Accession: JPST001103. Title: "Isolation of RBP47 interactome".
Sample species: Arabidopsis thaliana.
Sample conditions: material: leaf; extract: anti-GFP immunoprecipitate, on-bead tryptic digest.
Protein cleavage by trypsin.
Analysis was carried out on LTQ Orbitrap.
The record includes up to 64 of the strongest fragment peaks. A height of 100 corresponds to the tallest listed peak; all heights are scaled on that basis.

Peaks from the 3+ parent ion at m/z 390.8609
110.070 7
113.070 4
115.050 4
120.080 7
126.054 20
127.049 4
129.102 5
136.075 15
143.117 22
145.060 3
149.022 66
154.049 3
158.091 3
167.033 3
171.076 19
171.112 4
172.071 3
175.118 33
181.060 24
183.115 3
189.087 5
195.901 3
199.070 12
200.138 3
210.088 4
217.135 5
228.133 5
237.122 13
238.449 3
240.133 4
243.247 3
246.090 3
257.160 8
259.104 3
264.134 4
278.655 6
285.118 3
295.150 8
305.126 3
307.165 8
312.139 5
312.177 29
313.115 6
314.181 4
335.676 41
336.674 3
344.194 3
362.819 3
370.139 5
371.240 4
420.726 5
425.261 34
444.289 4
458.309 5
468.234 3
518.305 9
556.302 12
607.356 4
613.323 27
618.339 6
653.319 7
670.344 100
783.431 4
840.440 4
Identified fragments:
mz,ion
175.12,y1
312.18,y2
425.26,y3
556.30,y4
278.66,y4^2+
613.32,y5
307.17,y5^2+
670.34,y6
335.68,y6^2+
783.43,y7
420.73,y8^2+
158.09,y1-NH3
295.15,y2-NH3
653.32,y6-NH3
199.07,b2-H2O
313.12,b4-H2O
370.14,b5-H2O
189.09,a2
115.05,int. GG
127.05,int. SG-H2O
143.12,int. GL-CO
145.06,int. SG
171.11,int. GL
172.07,int. GGG
228.13,int. GGL
246.09,int. GGM
259.10,int. SGGG
110.07,imm H
Assignment: ESGGGLGGMLHR
Est. probability: 0.99
Formula: C47H79N17O16S
Theoretical neutral mass: 1169.5611 Da
Error: -0.2 ppm
Matched intensity: 59%
Bonds covered: 8 of 11
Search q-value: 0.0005
Order taken from the database: E1-G4